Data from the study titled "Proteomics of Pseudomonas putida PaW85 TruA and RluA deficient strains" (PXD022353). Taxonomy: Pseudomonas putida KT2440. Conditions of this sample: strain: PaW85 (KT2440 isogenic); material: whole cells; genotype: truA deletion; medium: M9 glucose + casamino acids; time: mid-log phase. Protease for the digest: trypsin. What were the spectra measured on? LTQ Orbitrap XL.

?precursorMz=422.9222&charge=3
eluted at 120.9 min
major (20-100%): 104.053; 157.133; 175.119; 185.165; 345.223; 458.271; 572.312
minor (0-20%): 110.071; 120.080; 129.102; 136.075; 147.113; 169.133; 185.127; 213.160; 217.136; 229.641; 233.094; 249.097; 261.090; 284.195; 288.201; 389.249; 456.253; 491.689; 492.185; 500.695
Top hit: LVALQAVNPSVR (good)
Mods: none; Chemical formula: C56H99N17O16; Precursor error: -0.6 ppm; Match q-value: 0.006; From protein: RNA polymerase-associated protein RapA (rapA, Q88NR0); Protein's organism: Pseudomonas putida; Precursor neutral mass: 1265.745 Da; Order taken from the database: L1-V2, L4-V7, P9-V11
Peak labels: 175.119 y1 +R, 458.271 y4 +PSV, 229.641 y4^2, 572.312 y5 +N, 213.160 b2 +LV, 284.195 b3 +A, 185.165 a2